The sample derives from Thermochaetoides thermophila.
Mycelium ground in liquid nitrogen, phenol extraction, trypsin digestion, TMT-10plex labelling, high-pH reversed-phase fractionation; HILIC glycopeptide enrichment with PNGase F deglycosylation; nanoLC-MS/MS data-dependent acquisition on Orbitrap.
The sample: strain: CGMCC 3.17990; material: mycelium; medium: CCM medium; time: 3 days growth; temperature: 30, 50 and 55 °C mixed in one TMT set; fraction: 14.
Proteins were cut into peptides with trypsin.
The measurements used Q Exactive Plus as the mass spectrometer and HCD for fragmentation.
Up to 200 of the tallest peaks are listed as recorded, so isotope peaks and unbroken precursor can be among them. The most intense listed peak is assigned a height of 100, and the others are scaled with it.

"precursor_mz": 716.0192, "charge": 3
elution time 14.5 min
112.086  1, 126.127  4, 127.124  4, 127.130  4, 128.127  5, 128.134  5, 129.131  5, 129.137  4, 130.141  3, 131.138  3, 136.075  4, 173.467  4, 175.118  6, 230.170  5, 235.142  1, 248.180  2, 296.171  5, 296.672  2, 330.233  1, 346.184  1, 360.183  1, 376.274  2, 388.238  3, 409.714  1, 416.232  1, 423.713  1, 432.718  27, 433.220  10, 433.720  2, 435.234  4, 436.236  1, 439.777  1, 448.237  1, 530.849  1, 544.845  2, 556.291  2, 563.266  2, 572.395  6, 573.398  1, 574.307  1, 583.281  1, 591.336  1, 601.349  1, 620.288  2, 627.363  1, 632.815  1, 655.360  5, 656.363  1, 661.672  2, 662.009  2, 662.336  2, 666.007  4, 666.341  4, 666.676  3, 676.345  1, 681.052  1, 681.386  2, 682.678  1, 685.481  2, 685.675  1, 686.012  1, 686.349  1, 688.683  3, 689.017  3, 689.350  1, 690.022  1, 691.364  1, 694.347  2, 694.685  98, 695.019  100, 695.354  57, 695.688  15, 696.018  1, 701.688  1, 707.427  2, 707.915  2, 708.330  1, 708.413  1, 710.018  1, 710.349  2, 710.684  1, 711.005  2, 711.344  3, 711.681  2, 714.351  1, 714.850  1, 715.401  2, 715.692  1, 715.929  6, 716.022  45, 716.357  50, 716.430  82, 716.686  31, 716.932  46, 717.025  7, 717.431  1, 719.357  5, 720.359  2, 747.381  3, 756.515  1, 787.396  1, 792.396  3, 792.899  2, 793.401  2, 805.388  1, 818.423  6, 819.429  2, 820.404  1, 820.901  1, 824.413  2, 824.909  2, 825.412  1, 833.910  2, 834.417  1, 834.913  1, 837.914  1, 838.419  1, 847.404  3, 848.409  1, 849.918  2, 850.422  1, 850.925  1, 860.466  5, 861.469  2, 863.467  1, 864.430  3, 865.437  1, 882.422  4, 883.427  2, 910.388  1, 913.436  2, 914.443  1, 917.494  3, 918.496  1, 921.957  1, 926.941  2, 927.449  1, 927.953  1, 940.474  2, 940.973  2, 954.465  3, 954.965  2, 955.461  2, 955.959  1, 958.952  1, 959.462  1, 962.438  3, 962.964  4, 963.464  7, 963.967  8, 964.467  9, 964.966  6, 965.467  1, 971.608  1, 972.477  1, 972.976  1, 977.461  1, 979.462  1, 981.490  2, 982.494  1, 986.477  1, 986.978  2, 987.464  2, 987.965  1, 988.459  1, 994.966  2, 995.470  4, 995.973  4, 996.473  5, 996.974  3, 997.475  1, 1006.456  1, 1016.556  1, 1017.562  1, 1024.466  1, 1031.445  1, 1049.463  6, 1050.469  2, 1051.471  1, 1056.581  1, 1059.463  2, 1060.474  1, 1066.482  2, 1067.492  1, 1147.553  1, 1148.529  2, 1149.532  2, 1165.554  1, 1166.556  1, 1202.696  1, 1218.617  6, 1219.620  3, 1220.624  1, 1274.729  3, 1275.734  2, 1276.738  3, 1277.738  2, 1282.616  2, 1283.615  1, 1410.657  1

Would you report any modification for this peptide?
Yes. To report: a TMT 6/10/11-plex tag on the N-terminus and oxidation on M3.

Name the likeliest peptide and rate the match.
[+229.1629]-GEM[+15.9949]GVYVVSDGSERPYR (confident, 99%)

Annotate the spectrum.
695.019	precursor-CH4SO+++ M+1
694.685	precursor-CH4SO+++
695.354	precursor-CH4SO+++ M+2
716.357	precursor+++ M+1
716.022	precursor+++
716.686	precursor+++ M+2
432.718	y7++
695.688	precursor-CH4SO+++ M+3
433.220	y7++ M+1
717.025	precursor+++ M+3
818.423	b6-CH4SO
1218.617	b10-CH4SO
1049.463	y9-NH3
175.118	y1
128.134	reporter
719.357	b5
655.360	b5-CH4SO
129.131	reporter
230.170	tag ion
128.127	reporter
296.171	y4++
136.075	imm(Y)
882.422	b6
435.234	y3
127.130	reporter
129.137	reporter
127.124	reporter
126.127	reporter
1219.620	b10-CH4SO M+1
792.396	y14++
917.494	b7-CH4SO
130.141	reporter
864.430	y7
847.404	y7-NH3
131.138	reporter
388.238	a2
962.438	y8-NH3
1050.469	y9-NH3 M+1
1148.529	y10-NH3
981.490	b7
792.899	y14++ M+1
819.429	b6-CH4SO M+1
433.720	y7++ M+2
1282.616	b10
1149.532	y10-NH3 M+1
563.266	b3
620.288	b4
883.427	b6 M+1
296.672	y4++ M+1
720.359	b5 M+1
1066.482	y9
556.291	b4-CH4SO
793.401	y14++ M+2
710.349	precursor-H2O+++ M+1
848.409	y7-NH3 M+1
1283.615	b10 M+1
710.018	precursor-H2O+++
918.496	b7-CH4SO M+1
982.494	b7 M+1
1220.624	b10-CH4SO M+2
1016.556	b8-CH4SO
656.363	b5-CH4SO M+1
416.232	b2
714.351	y12++
574.307	y4-NH3
865.437	y7 M+1
1410.657	y12-NH3
632.815	y11++
714.850	y12++ M+1
979.462	y8
1051.471	y9-NH3 M+2
710.684	precursor-H2O+++ M+2
436.236	y3 M+1
423.713	y7-H2O++
112.086	imm(R-NH3)
1165.554	y10
1166.556	y10 M+1
1067.492	y9 M+1
691.364	a5
1017.562	b8-CH4SO M+1
583.281	y10++
591.336	y4
1147.553	y10-H2O
977.461	b16-H2O++